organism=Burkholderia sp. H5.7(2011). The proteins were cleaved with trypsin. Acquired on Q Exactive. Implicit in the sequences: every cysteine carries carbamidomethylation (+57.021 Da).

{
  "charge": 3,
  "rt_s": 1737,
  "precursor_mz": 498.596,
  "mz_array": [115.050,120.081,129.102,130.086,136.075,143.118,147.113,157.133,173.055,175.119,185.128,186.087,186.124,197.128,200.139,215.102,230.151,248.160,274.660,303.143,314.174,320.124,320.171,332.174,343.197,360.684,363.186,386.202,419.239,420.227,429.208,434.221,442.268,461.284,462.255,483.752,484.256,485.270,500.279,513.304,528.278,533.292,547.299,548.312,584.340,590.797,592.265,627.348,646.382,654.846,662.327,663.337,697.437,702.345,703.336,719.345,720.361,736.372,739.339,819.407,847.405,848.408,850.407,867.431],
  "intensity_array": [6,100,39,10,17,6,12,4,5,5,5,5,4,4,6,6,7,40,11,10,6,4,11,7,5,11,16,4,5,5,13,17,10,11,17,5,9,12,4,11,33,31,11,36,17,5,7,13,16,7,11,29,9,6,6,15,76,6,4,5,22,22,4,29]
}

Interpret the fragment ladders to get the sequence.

For precursor m/z 498.596 and charge 3+: neutral mass 1492.766 Da.

y fragments, read from the C-terminus, starting with one water and one proton (19.018):
y1 147.113: +128.095 = K
y 461.284: +314.171 = a gap that could be K + W
y 548.312: +87.028 = S
y 663.337: +115.025 = D
y 720.361: +57.024 = G
y 867.431: +147.070 = F
Mass difference, last y ion to MH+: 626.34 = unidentified residues

We read the b series from the N-terminus, starting from a proton (1.007):
b 115.050: +114.043 = maybe N, or G + G
b 186.087: +71.037 = A
b 429.208: +243.121 = a gap that could be D + K, or R + S
b 528.278: +99.070 = V
b 627.348: +99.070 = V

These singly charged ions give only part of the sequence: <114.043>A<243.121>VVFGDS<314.171>K.

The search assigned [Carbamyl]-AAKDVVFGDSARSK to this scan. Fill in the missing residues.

- [Carbamyl]-A: calculated 114.043, observed 114.043
- KD: calculated 243.122, observed 243.121
- ARS: calculated 314.170, observed 314.171
Whole peptide: calculated 1492.763 Da, measured 1492.766.

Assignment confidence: strong, 85%
Marked peaks: 120.081 imm(F) | 720.361 y7 | 129.102 y1-H2O | 548.312 y5 | 528.278 b5 | 533.292 y10(2+) | 867.431 y8 | 663.337 y6 | 434.221 y8(2+) | 627.348 b6 | 429.208 b4 | 147.113 y1 | 274.660 y5(2+) | 360.684 y7(2+) | 461.284 y4 | 442.268 int KDVV | 130.086 y1-NH3 | 654.846 y12(2+) | 332.174 y6(2+) | 115.050 b1 | 215.102 int DV | 314.174 b6(2+) | 702.345 y7-H2O | 200.139 int AK | 703.336 y7-NH3 | 590.797 y11(2+) | 173.055 int GD | 343.197 int KDV | 483.752 y9(2+) | 186.087 b2 | 320.124 int FGD | 500.279 a5 | 850.407 y8-NH3